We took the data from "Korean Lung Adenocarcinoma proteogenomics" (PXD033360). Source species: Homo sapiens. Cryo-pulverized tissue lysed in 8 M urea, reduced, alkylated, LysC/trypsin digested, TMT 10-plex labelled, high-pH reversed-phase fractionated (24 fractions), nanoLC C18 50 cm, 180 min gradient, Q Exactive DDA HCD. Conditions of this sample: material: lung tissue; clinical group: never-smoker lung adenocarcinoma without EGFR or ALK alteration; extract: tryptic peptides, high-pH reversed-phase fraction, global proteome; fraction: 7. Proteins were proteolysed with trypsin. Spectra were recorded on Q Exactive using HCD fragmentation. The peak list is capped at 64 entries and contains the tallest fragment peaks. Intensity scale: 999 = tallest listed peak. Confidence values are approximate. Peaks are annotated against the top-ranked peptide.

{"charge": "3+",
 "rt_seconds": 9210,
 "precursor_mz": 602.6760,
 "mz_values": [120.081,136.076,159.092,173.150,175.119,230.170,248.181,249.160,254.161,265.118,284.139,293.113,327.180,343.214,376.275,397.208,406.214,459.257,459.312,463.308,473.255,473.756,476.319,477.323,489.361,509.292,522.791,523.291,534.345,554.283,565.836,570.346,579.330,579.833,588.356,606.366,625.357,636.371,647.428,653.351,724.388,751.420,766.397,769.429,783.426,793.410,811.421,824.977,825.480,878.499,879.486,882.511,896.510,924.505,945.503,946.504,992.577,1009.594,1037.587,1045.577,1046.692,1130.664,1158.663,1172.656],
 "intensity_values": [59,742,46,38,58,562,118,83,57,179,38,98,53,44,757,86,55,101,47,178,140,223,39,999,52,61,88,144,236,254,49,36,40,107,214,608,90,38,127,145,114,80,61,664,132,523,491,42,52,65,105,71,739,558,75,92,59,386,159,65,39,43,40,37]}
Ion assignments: 136.076 -> immonium Y, 159.092 -> immonium W, 230.170 -> tag ion, 254.161 -> b2, 265.118 -> int(YE-CO), 284.139 -> int(PW), 293.113 -> int(YE), 327.180 -> b5²⁺, 376.275 -> y1, 397.208 -> b7-H2O²⁺, 406.214 -> b7²⁺, 459.312 -> y2-H2O, 477.323 -> y2, 554.283 -> b4, 588.356 -> y3-H2O, 606.366 -> y3, 625.357 -> a5, 653.351 -> b5, 724.388 -> b6, 751.420 -> y4-H2O, 769.429 -> y4, 783.426 -> a7, 793.410 -> b7-H2O, 811.421 -> b7, 882.511 -> y5, 896.510 -> a8, 924.505 -> b8, 1009.594 -> a9, 1037.587 -> b9
Suggested sequence: RPWNVASLIYETK(+229.16)
Chance of being right: 99%
Other contenders: none close
Error: +1.3 ppm
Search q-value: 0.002
From protein: Complement component C9 (C9, P02748)
Residues: 195-207
Order taken from the database: R1-P2, W3-N4